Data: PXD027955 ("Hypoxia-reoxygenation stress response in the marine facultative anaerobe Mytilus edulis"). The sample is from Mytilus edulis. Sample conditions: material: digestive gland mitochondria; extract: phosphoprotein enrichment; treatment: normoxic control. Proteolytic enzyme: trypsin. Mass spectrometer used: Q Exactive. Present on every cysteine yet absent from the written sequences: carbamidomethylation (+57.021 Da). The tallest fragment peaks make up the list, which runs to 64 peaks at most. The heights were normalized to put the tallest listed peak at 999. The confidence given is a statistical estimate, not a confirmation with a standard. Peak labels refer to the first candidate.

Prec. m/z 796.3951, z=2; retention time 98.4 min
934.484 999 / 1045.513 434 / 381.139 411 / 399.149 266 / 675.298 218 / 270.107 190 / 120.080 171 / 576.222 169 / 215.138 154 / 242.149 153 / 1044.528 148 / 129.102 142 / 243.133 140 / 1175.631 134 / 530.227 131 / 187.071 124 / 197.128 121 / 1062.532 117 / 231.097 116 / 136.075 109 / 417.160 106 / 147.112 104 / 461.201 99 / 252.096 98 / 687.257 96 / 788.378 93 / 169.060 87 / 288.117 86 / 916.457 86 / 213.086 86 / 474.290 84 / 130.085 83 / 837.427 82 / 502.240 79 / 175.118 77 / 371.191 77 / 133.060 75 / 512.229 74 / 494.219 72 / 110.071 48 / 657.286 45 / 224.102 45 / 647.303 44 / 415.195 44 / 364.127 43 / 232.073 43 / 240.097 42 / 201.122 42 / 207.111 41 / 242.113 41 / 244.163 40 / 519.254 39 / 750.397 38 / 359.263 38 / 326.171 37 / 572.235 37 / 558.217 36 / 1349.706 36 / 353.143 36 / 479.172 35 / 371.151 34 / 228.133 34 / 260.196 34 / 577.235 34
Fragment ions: [(120.08, "F immonium"), (129.10, "y1-H2O"), (130.09, "y1-NH3"), (147.11, "y1"), (169.06, "b2-H2O"), (187.07, "b2"), (213.09, "int. TE-H2O"), (215.14, "int. EI-CO"), (231.10, "int. TE"), (242.15, "int. IQ"), (243.13, "int. EI"), (260.20, "y2"), (270.11, "b3-H2O"), (288.12, "b3"), (359.26, "y3"), (371.19, "int. EIQ"), (399.15, "b4-H2O"), (417.16, "b4"), (461.20, "int. PSFE"), (474.29, "y4"), (479.17, "int. SFED"), (512.23, "b5-H2O"), (675.30, "int. PSFEDV"), (750.40, "y6"), (837.43, "y7"), (934.48, "y8"), (1044.53, "y9-H2O"), (1045.51, "y9-NH3"), (1062.53, "y9"), (1175.63, "y10")]
Assignment: EGTEIQPSFEDVIK
Est. probability: 99%
Next best: -
Elemental formula: C70H110N16O26
Calculated monoisotopic mass: 1590.7777 Da
Share of listed intensity explained: 65%